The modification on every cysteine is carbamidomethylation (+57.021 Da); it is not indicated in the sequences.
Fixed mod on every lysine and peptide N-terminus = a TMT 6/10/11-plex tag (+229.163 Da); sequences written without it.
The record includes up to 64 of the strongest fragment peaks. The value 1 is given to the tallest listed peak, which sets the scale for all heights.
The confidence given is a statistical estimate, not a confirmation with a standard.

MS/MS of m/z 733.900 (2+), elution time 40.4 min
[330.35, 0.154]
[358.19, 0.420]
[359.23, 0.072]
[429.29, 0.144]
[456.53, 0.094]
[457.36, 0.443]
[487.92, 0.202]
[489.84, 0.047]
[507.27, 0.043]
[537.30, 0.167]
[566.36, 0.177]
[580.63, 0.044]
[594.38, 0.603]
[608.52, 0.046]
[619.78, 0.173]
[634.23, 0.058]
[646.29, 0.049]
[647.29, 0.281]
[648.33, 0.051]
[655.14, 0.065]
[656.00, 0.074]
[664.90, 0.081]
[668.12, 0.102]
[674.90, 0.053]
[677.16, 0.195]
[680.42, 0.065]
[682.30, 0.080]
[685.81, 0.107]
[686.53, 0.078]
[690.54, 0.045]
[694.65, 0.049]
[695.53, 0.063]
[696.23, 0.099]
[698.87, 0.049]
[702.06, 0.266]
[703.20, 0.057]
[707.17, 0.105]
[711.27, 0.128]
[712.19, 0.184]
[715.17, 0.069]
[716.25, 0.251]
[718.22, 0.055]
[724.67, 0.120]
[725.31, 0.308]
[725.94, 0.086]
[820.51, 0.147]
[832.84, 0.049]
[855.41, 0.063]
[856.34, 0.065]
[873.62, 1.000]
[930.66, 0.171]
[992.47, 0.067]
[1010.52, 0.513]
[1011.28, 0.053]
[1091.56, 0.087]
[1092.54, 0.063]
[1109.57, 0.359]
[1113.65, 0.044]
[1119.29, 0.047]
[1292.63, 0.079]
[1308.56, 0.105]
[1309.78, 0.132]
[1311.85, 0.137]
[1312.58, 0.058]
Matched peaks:
* 330.35 = a1
* 358.19 = b1
* 429.29 = a2
* 457.36 = b2
* 566.36 = a3
* 594.38 = b3
* 647.29 = y6
* 648.33 = y6 M+1
* 725.31 = precursor-H2O++
* 820.51 = b5
* 855.41 = y8-H2O
* 856.34 = y8-NH3
* 873.62 = y8
* 992.47 = y9-H2O
* 1010.52 = y9
* 1091.56 = b8 or y10-H2O
* 1109.57 = y10
* 1292.63 = b10
Best hit: QVHPETGISNR [high, 99%]
Mods: only the fixed ones
Share of listed intensity explained: 53%
Backbone bonds with an ion: 5 of 10
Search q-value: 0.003
Protein's organism: Paratrimastix pyriformis
Measured neutral mass: 1465.785 Da
Stretches of unproven order: P4-E5, T6-N10

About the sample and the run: The sample derives from Paratrimastix pyriformis. The sample: material: cells; tmt channels: differential centrifugation subcellular fractions (LOPIT). Proteolytic enzyme: trypsin. MS/MS on Orbitrap Fusion, fragmentation by CID. Low-resolution MS/MS; allow 0.5 m/z on fragment masses.